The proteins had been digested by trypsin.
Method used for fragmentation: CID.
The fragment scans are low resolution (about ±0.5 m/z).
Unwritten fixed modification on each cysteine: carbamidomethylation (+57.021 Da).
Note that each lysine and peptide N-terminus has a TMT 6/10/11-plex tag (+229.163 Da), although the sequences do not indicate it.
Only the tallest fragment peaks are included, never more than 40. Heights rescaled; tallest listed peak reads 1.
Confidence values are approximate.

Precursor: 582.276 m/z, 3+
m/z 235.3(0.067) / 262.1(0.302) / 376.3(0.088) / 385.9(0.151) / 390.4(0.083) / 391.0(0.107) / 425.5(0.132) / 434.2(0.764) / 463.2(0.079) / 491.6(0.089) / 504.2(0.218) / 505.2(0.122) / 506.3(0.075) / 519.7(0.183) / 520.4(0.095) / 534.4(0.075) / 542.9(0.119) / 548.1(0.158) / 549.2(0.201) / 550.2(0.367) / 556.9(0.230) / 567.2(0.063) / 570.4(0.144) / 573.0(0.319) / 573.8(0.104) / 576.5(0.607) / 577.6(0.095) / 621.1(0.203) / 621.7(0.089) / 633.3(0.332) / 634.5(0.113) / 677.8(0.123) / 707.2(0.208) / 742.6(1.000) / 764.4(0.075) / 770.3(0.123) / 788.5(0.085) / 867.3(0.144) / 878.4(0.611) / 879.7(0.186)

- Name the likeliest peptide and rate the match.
  CTSEGNPHELESR
Reliability: almost certain
Other contenders: -

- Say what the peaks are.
  262.1 y2+
385.9 y6++
391.0 y3+
434.2 y7++
463.2 a2+
491.6 y8++
504.2 y4+
519.7 y9++
550.2 a3+
556.9 b8++
576.5 parent-H2O+++
621.7 b9++
633.3 y5+
677.8 b10++
707.2 b4+
742.6 b11++
764.4 b5+
770.3 y6+
867.3 y7+
878.4 b6+

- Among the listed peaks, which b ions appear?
  b4, b5, b6, b8, b9, b10 and b11.

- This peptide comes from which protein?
  Striatin-4 (Strn4, P58404, Mus musculus), residues 337 to 349.